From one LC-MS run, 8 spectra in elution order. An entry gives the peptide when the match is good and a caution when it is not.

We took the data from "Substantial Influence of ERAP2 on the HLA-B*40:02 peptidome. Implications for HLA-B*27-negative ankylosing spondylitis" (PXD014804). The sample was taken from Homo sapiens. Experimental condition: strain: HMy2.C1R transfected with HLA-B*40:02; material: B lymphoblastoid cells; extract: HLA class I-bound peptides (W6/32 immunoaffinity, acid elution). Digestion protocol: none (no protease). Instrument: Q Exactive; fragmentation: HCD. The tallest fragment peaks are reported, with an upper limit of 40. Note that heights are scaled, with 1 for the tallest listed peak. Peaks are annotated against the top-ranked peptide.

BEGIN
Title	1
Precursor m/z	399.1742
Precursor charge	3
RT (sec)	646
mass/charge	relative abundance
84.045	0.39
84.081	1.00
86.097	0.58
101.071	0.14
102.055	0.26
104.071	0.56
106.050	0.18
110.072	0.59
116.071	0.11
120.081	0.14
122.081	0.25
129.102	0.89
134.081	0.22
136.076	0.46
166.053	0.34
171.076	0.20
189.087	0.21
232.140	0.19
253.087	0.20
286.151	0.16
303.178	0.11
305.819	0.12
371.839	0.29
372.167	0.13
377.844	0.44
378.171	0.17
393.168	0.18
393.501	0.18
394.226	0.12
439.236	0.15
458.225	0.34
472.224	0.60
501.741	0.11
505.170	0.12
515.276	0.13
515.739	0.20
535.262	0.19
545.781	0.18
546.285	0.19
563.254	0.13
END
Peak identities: {"imm. E-H2O": 84.05, "imm. K-NH3": 84.08, "imm. E": 102.06, "imm. H": 110.07, "imm. Y": 136.08, "y1+": 166.05, "y2-CH4SO+": 189.09, "y2+": 253.09, "b2+": 286.15, "precursor-CH4SO+++": 377.84, "precursor-H2O+++": 393.17, "precursor-NH3+++": 393.50, "b7++": 472.22, "y4+": 505.17, "b8++": 515.74, "a4+": 535.26, "b4+": 563.25}
Call: RENYKDHSM(ox) [more likely than not, 75%]; else something unlisted [less likely, 25%]
Measured neutral mass: 1194.501 Da

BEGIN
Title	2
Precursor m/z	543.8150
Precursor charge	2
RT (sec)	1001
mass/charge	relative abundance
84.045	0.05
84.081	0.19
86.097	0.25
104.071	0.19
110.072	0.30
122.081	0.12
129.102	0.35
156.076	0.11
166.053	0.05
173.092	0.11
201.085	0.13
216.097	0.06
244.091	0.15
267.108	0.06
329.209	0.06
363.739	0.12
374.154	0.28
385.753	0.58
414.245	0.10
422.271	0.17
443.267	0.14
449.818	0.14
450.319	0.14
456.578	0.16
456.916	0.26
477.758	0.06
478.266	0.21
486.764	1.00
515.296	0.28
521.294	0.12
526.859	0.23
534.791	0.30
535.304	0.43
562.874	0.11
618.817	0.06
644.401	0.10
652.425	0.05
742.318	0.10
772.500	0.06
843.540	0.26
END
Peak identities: {"imm. E-H2O": 84.05, "imm. K-NH3": 84.08, "imm. L/I": 86.10, "a2+": 216.10, "b2+": 244.09, "KRE internal": 414.25, "y7++": 422.27, "b8++": 478.27, "precursor-NH3++": 535.30, "y5+": 644.40, "y6+": 772.50, "y7+": 843.54}
Call: NEAKKREVL [highly likely, 85%]; else something unlisted [less likely, 15%]
Monoisotopic mass: 1085.6193 Da
Backbone bonds with an ion: 4 of 8
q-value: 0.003
Measured neutral mass: 1085.615 Da

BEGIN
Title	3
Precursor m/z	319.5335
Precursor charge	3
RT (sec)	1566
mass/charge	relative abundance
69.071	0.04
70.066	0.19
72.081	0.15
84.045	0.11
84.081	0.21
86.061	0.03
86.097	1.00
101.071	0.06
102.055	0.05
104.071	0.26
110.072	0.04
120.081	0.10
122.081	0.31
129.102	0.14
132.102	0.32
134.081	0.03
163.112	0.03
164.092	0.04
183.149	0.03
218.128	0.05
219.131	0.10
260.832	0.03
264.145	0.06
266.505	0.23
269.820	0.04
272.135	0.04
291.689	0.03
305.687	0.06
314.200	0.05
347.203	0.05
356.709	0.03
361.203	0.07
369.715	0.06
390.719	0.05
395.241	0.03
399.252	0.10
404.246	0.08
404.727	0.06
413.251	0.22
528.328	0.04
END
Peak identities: no ion series assigned
Call: unknown
Measured neutral mass: 955.579 Da

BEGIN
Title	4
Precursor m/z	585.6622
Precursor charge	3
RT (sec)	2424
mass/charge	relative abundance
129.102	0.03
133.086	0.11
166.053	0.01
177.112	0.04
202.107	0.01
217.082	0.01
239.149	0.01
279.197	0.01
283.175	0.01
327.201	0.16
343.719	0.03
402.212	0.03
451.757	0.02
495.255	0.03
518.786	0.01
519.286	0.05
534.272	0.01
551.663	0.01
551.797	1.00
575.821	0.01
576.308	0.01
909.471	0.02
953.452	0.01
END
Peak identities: no ion series assigned
Call: not identified
Measured neutral mass: 1753.965 Da

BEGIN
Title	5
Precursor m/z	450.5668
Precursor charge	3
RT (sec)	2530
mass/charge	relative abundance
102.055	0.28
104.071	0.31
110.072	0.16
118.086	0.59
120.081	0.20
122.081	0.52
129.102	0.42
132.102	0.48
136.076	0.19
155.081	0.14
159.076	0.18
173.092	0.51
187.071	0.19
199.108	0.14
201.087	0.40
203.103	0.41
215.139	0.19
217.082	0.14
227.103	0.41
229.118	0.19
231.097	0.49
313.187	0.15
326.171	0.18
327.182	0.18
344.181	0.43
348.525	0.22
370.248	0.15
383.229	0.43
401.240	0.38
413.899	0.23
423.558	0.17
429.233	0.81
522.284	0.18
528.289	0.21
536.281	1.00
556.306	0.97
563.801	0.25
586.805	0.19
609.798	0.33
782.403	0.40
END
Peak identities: {"imm. E": 102.06, "y1+": 132.10, "a2+": 173.09, "b2+": 201.09, "y2-CH4SO+": 215.14, "precursor-CH4SO+++": 429.23, "b9++": 536.28, "b10++": 609.80}
Call: AETDRRTLQM(ox)L [about even, 55%]; else something unlisted [about even, 45%]
Measured neutral mass: 1348.679 Da

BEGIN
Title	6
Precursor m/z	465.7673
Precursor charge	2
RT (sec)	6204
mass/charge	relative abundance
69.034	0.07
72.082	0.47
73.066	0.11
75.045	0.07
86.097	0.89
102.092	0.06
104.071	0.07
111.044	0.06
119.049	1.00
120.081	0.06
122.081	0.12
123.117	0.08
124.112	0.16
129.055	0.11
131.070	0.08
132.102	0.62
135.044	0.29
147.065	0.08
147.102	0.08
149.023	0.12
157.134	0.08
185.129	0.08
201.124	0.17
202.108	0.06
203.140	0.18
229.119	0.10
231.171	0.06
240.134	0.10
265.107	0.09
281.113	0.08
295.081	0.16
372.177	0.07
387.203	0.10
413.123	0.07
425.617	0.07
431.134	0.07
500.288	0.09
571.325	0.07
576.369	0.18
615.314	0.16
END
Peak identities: {"imm. V": 72.08, "imm. L/I": 86.10, "imm. F": 120.08, "y1+": 132.10, "y2-H2O+": 185.13, "a2+": 201.12, "y2+": 203.14, "b2+": 229.12, "PAA internal": 240.13, "PAAF internal": 387.20, "PAAFL internal": 500.29, "PAAFLA internal": 571.33, "b6+": 615.31}
Call: VEPAAFLAL [more likely than not, 80%]; else ISWDLLAL [less likely, 10%]
The evidence is split between these peptides.
Measured neutral mass: 929.520 Da

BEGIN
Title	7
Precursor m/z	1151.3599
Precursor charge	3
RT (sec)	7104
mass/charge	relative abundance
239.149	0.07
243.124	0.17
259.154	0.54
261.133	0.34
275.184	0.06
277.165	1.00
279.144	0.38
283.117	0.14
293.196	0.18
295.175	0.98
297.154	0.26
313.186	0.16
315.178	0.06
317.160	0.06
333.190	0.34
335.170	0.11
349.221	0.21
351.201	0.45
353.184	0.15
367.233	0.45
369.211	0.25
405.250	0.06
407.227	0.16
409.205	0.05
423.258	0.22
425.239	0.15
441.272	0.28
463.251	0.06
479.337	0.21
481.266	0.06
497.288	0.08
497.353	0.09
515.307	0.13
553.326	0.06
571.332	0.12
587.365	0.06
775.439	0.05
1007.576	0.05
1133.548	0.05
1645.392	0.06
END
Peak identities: no ion series assigned
Call: unidentified
Measured neutral mass: 3451.058 Da

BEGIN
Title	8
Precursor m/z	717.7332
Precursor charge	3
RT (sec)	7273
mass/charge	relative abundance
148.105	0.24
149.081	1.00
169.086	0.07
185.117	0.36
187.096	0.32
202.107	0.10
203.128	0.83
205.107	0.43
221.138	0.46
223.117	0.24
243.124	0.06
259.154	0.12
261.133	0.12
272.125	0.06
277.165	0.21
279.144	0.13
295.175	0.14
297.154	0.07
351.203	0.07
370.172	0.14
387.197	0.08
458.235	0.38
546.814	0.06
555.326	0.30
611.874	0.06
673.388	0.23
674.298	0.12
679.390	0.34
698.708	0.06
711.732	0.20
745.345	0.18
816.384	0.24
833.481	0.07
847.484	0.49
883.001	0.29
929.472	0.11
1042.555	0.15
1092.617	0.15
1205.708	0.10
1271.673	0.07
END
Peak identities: {"b3+": 272.13, "y3-NH3+": 370.17, "y3+": 387.20, "y4+": 458.24, "b10-NH3++": 546.81, "b10++": 555.33, "b11++": 611.87, "precursor-H2O+++": 711.73, "y7+": 745.35, "y8+": 816.38, "b16++": 847.48, "b17++": 883.00, "y9+": 929.47, "y10+": 1042.56, "b10-NH3+": 1092.62, "b11-NH3+": 1205.71}
Call: (ac)-SAALLRRGLELLAASEAPRD [highly likely, 90%]
Monoisotopic mass: 2150.1808 Da
Backbone bonds with an ion: 7 of 19
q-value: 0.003
Measured neutral mass: 2150.178 Da